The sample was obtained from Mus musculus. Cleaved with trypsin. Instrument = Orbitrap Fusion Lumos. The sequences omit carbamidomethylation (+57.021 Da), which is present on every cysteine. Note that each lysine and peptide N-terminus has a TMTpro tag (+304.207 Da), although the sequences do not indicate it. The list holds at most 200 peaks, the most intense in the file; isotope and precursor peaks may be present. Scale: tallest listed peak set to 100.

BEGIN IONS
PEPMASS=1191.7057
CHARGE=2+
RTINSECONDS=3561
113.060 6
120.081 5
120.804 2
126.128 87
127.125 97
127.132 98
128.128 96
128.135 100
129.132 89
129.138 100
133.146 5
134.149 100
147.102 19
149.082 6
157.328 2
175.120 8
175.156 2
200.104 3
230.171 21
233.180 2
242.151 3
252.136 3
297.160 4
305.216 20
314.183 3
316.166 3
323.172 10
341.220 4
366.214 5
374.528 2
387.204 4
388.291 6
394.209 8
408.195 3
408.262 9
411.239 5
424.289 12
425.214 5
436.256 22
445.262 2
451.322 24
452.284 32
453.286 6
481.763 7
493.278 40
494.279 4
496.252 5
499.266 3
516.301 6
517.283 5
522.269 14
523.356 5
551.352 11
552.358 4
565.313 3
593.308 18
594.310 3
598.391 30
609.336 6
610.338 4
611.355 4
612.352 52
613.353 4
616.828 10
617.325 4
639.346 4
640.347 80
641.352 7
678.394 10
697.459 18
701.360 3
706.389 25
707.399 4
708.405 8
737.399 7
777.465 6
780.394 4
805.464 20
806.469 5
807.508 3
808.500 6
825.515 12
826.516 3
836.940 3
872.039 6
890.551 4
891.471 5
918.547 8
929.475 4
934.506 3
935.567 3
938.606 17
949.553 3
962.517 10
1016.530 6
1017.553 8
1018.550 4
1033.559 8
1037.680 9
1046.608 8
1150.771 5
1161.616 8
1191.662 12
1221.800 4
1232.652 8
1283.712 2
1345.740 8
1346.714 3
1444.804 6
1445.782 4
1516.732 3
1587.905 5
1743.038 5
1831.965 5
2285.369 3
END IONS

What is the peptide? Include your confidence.
MGFPPGAAQALVLQVFK
Match probability: 0.99

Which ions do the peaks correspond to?
F immonium = 120.08, reporter ion = 126.13, reporter ion = 127.13, reporter ion = 127.13, reporter ion = 128.13, reporter ion = 128.14, reporter ion = 129.13, reporter ion = 129.14, reporter ion = 133.15, reporter ion = 134.15, internal AQ = 200.10, internal LQ = 242.15, internal PPG = 252.14, internal PGAA = 297.16, tag ion = 305.22, internal PPGA = 323.17, internal VLQ = 341.22, internal PPGAA = 394.21, a1 = 408.26, internal PGAAQ = 425.21, b1 = 436.26, y1 = 451.32, b2 = 493.28, b2 M+1 = 494.28, internal PGAAQA = 496.25, internal PPGAAQ = 522.27, y2 = 598.39, a3 = 612.35, a3 M+1 = 613.35, b3 = 640.35, b3 M+1 = 641.35, y3 = 697.46, b4 = 737.40, y4-H2O = 807.51, y4-NH3 = 808.50, y4 = 825.52, y4 M+1 = 826.52, y14^2+ = 872.04, b6 = 891.47, y5 = 938.61, b7 = 962.52, b8 = 1033.56, y6 = 1037.68, y7 = 1150.77, b9 = 1161.62, y8 = 1221.80, b10 = 1232.65, b11 = 1345.74, b12 = 1444.80, y14 = 1743.04

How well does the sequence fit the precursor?
Taking 1191.6968 as the calculated m/z, the error equals +7.5 ppm.

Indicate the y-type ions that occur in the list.
y1, y2, y3, y4, y5, y6, y7, y8 and y14.

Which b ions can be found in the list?
b1, b2, b3, b4, b6, b7, b8, b9, b10, b11 and b12.

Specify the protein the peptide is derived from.
NudC domain-containing protein 3 (Nudcd3, Q8R1N4), residues 51 to 67.